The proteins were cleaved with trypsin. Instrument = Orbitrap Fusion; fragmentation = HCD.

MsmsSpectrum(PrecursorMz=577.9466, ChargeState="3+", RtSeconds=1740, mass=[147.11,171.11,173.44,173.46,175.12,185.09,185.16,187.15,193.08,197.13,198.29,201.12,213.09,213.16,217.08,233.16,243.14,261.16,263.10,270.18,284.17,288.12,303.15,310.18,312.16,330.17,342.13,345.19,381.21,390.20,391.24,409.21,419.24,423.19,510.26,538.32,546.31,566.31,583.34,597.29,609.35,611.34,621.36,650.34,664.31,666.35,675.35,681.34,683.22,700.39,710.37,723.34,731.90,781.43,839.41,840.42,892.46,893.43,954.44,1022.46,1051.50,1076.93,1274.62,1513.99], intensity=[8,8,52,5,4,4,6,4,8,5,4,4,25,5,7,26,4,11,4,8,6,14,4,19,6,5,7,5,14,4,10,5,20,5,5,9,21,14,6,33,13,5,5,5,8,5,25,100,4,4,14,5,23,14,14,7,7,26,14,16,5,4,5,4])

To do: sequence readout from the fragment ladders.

Precursor (3+) at m/z 577.9466: neutral mass 1730.818 Da.

From the C-terminus, the y series, with water plus one proton (19.018) as its origin:
y1 147.11: +128.09 = K
y2 310.18: +163.07 = Y
y3 381.21: +71.03 = A
y4 510.26: +129.05 = E
y5 597.29: +87.03 = S
y6 710.37: +113.08 = L/I
y7 839.41: +129.04 = E
y8 954.44: +115.03 = D
y9 1051.50: +97.06 = P
MH+ exceeds the last y ion by 680.33, corresponding to a stretch of undetermined residues

The b ladder begins at 1.007 (a proton) and is read from the N-terminus:
b ion 419.24: +418.23 = a stretch of undetermined residues
b ion 566.31: +147.07 = F
b ion 681.34: +115.03 = D
b ion 1022.46: +341.12 = a stretch of undetermined residues

So far the sequence reads [gap 418.23]FDPDELSEAYK, with masses in place of the unread parts. L is written for L/I.

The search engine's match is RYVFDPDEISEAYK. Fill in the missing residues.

- RYV: calculated 418.233, observed 418.23
Total: 1730.815 Da calculated, 1730.818 Da from the precursor.

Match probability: 99%
Assigned peaks: {"147.11": "y1", "310.18": "y2", "381.21": "y3", "510.26": "y4", "597.29": "y5", "710.37": "y6", "839.41": "y7", "954.44": "y8", "1051.50": "y9", "419.24": "b3", "566.31": "b4", "681.34": "b5", "1022.46": "b8", "303.15": "b2-NH3", "664.31": "b5-NH3", "391.24": "a3", "538.32": "a4", "185.09": "int(DP-CO)", "201.12": "int(IS)", "213.09": "int(DP)", "217.08": "int(SE)", "243.14": "int(EI)", "263.10": "int(FD)", "288.12": "int(SEA)", "312.16": "int(EIS-H2O)", "330.17": "int(EIS)", "342.13": "int(PDE)"}